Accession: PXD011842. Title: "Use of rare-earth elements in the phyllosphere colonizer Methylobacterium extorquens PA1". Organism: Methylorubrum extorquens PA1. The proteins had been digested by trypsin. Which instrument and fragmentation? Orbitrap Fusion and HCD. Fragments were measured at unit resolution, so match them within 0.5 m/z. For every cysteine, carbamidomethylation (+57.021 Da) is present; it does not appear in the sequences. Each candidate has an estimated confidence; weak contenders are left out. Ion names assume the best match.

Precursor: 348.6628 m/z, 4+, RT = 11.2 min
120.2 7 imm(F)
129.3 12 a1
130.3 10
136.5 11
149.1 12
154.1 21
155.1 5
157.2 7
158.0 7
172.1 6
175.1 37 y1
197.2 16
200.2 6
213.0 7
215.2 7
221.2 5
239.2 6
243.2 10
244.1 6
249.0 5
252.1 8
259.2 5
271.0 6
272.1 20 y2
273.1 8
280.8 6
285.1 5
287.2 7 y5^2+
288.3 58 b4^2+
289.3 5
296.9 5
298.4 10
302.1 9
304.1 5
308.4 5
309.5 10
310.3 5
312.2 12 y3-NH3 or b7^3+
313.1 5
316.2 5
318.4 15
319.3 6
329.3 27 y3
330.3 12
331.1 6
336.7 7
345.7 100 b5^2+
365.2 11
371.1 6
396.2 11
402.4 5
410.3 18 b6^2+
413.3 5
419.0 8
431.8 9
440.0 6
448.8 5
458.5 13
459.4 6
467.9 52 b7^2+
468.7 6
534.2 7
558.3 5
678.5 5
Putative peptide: RRFDDEDEGPR
P(correct): 0.99
Other candidates: none close
Formula: C56H86N20O22 | Share of listed intensity explained: 46% | Bonds covered: 7 of 10 | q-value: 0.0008 | Protein: Uncharacterized protein (KEC54_11405, A0AAX3WN23) | Measured neutral mass: 1390.622 Da | Residues the ladder does not order: R1-D4